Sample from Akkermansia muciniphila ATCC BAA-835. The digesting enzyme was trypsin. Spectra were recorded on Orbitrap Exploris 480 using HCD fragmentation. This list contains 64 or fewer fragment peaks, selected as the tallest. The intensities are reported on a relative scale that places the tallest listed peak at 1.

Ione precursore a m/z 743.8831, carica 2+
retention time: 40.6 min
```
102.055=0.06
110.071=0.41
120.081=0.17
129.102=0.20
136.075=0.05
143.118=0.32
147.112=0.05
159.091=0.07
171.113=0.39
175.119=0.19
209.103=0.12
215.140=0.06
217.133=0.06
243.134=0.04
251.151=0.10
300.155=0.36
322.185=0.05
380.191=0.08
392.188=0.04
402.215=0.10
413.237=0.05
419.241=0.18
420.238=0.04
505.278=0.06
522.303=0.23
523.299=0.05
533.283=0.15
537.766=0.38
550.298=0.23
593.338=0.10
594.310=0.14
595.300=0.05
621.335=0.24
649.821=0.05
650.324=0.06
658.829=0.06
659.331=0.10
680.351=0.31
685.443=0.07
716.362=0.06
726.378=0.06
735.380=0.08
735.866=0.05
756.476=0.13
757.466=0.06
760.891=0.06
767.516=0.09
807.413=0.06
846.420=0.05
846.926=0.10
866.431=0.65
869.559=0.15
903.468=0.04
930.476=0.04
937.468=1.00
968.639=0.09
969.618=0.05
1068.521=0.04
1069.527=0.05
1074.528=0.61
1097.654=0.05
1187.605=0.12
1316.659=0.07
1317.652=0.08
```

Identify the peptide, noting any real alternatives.
GIELHAWFNPFR (secure, 99%)

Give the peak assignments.
immonium E: 102.06
immonium H: 110.07
immonium F: 120.08
a2: 143.12
immonium W: 159.09
b2: 171.11
y1: 175.12
int(HA): 209.10
int(IE-28): 215.14
int(IE): 243.13
int(LH): 251.15
b3: 300.16
y2: 322.19
int(ELH): 380.19
y3-17: 402.22
b4: 413.24
y3: 419.24
a5: 522.30
y4: 533.28
y8(2+): 537.77
b5: 550.30
a6: 593.34
y9(2+): 594.31
b6: 621.34
y10-18(2+): 649.82
y10-18(2+)+i: 650.32
y10(2+): 658.83
y5: 680.35
b7: 807.41
y6: 866.43
y7: 937.47
b9: 1068.52
b9+i: 1069.53
y8: 1074.53
y9: 1187.61
y10: 1316.66
y10+i: 1317.65